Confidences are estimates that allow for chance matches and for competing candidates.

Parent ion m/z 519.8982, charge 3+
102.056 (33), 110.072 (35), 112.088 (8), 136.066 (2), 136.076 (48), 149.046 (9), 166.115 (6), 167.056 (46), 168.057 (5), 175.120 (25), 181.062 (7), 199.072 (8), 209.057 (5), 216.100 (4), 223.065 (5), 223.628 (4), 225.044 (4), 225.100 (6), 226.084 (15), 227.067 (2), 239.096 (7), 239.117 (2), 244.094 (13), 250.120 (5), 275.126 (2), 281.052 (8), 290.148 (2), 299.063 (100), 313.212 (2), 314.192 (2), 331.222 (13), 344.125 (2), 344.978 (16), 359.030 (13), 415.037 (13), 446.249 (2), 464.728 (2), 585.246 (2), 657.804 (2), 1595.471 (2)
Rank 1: ENYSHHTQDDRR, 90%
Mods: none
Chemical formula: C62H92N24O24
Calculated mass: 1556.6716 Da
Explained intensity: 46%
Bond coverage: 4 of 11
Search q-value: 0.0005
Species: Homo sapiens
Precursor neutral mass: 1556.673 Da
Order not fixed by the main ion series: E1-N2, Y3-D9
Identified fragments:
102.056 33 a(1)
110.072 35 Imm-H
112.088 8 Imm-R-NH3
136.066 2 none
136.076 48 Imm-Y
149.046 9 none
166.115 6 y(2)++
167.056 46 none
168.057 5 none
175.120 25 y(1)
181.062 7 none
199.072 8 none
209.057 5 none
216.100 4 a(2)
223.065 5 none
223.628 4 y(3)++
225.044 4 none
225.100 6 int SH
226.084 15 b(2)-H2O
227.067 2 b(2)-NH3
239.096 7 none
239.117 2 int HT
244.094 13 b(2)
250.120 5 none
275.126 2 int HH
281.052 8 none
290.148 2 none
299.063 100 none
313.212 2 y(2)-H2O
314.192 2 y(2)-NH3
331.222 13 y(2)
344.125 2 none
344.978 16 none
359.030 13 none
415.037 13 none
446.249 2 y(3)
464.728 2 none
585.246 2 none
657.804 2 y(10)++
1595.471 2 none

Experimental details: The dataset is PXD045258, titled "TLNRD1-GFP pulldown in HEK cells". The sample derives from Homo sapiens. Conditions of this sample: strain: HEK293T; material: cell lysate; genotype: transient expression of GFP; treatment: GFP bait (control); medium: DMEM with 10% fetal bovine serum; extract: GFP-Trap pulldown. Enzymatic digestion was performed using trypsin. These are HCD spectra acquired on Orbitrap Fusion Lumos.